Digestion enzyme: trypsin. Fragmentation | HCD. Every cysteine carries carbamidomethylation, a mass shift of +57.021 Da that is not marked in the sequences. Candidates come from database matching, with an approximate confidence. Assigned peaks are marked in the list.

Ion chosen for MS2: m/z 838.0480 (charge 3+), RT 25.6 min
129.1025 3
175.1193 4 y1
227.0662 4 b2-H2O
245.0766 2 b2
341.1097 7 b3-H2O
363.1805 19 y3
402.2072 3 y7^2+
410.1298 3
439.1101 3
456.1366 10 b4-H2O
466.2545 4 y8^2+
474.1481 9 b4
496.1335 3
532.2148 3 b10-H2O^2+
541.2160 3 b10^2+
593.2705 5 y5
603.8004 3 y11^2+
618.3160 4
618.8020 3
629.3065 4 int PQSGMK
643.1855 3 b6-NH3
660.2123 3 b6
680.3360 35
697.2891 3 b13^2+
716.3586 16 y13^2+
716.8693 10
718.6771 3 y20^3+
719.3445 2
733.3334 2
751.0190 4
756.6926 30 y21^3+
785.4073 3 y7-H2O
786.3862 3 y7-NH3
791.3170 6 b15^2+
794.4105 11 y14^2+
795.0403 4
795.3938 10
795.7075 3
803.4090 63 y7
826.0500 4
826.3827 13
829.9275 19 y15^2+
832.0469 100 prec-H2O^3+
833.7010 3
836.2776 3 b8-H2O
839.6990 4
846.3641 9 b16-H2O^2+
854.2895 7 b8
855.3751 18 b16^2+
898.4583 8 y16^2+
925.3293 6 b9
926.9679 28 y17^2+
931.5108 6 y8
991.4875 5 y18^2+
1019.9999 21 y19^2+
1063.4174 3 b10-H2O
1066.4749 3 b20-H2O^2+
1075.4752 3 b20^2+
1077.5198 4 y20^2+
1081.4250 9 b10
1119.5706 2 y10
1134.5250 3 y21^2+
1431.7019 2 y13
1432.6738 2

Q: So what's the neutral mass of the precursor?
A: It comes to 2511.122 Da, via (m/z − 1.00728) × 3.

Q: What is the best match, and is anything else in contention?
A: EDNDGEGHARPQSGMKPLTEGMR (confidence 0.99)